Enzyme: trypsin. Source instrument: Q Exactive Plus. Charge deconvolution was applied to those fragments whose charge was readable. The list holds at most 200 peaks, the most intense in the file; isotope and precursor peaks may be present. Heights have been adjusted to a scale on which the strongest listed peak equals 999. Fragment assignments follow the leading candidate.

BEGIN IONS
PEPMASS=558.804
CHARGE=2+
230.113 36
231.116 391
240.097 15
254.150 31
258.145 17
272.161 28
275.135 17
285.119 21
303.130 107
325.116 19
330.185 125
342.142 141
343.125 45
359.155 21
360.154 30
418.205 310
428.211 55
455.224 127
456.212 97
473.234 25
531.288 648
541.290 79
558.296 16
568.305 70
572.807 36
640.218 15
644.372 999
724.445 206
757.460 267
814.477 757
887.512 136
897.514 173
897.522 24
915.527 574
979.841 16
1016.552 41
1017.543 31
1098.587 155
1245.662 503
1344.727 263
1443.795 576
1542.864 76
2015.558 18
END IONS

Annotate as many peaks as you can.
- 418.205: y3+ +NER
- 531.288: y4+ +I
- 644.372: y5+ +L
- 757.460: y6+ +L
- 814.477: y7+ +G
- 915.527: y8+ +T
- 303.130: b3+ +SNT
- 360.154: b4+ +G
- 473.234: b5+ +L
- 897.514: y8-H2O+
- 285.119: b3-H2O+
- 342.142: b4-H2O+
- 343.125: b4-NH3+
- 455.224: b5-H2O+
- 456.212: b5-NH3+
- 568.305: b6-H2O+
- 275.135: a3+
- 254.150: int TGL-H2O
- 272.161: int TGL

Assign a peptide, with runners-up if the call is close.
SNTGLLINER
P(correct): 99%